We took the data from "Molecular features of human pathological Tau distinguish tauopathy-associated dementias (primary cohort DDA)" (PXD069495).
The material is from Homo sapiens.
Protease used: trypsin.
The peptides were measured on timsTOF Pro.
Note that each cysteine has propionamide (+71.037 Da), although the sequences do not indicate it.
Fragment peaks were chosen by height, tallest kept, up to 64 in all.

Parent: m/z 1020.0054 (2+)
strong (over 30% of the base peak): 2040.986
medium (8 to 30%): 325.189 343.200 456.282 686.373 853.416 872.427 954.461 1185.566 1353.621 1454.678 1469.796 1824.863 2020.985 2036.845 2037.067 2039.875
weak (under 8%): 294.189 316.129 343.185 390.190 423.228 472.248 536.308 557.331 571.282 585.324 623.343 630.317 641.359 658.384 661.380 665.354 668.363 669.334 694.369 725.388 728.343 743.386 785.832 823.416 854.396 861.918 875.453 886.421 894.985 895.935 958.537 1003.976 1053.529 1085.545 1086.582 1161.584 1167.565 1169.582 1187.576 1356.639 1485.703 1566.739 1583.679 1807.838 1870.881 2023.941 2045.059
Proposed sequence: LTQIETGENVTGMELEFK (secure, 99%)
Elemental formula: C88H143N21O32S
Monoisotopic mass: 2037.9929 Da
Precursor mass error: +1.7 ppm
Bond coverage: 13 of 17
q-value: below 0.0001
Protein match: Receptor-type tyrosine-protein phosphatase delta (PTPRD, P23468)
Protein positions: 1632-1649
Organism: Homo sapiens
Measured neutral mass: 2037.996 Da
Annotation: 325.189 is b3-H2O | 343.200 is b3 | 423.228 is y3 | 456.282 is b4 | 536.308 is y4 | 557.331 is a5 | 585.324 is b5 | 665.354 is y5 | 668.363 is b6-H2O | 669.334 is b6-NH3 | 686.373 is b6 | 725.388 is b7-H2O | 743.386 is b7 | 853.416 is y7 | 872.427 is b8 | 954.461 is y8 | 1053.529 is y9 | 1085.545 is b10 | 1167.565 is y10 | 1169.582 is b11-NH3 | 1353.621 is y12 | 1356.639 is b13-H2O | 1454.678 is y13 | 1485.703 is b14-H2O | 1807.838 is y16-NH3 | 1824.863 is y16